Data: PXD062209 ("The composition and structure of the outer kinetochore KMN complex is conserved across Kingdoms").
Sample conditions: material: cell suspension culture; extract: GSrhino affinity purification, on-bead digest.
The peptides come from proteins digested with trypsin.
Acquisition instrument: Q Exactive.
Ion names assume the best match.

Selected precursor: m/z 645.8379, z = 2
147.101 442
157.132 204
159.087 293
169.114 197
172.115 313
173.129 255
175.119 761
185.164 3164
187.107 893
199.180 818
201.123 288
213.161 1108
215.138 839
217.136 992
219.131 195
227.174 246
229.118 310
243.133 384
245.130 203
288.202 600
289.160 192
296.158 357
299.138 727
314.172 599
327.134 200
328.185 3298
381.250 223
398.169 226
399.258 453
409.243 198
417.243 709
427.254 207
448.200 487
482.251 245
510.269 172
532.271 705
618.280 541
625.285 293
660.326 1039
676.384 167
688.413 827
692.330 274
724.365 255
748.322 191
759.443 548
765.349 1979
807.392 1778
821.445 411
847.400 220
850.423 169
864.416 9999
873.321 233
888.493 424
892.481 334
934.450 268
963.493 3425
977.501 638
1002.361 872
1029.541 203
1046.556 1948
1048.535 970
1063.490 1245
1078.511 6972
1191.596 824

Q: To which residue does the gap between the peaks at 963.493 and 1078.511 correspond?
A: The residue matching the gap of 115.018 is aspartate (D), residue mass 115.027.

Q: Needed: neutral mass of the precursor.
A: 1289.661 Da, i.e. (m/z − 1.00728) × 2.

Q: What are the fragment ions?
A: y1 +R 175.119; y2 +L 288.202; y3 +E 417.243; y4 +D 532.271; y5 +Q 660.326; y6 +F 807.392; y7 +G 864.416; y8 +V 963.493; y8 2+ 482.251; y9 +D 1078.511; y10 +L 1191.596; b2 +VL 213.161; b3 +D 328.185; b4 +V 427.254; y7-NH3 847.400; b4-H2O 409.243; a2 185.164; a4 399.258; LD-CO internal 201.123; EL-CO internal 215.138; LD internal 229.118; EL internal 243.133

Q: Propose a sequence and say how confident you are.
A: VLDVGFQDELR (very high)

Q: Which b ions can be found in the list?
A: b2, b3 and b4.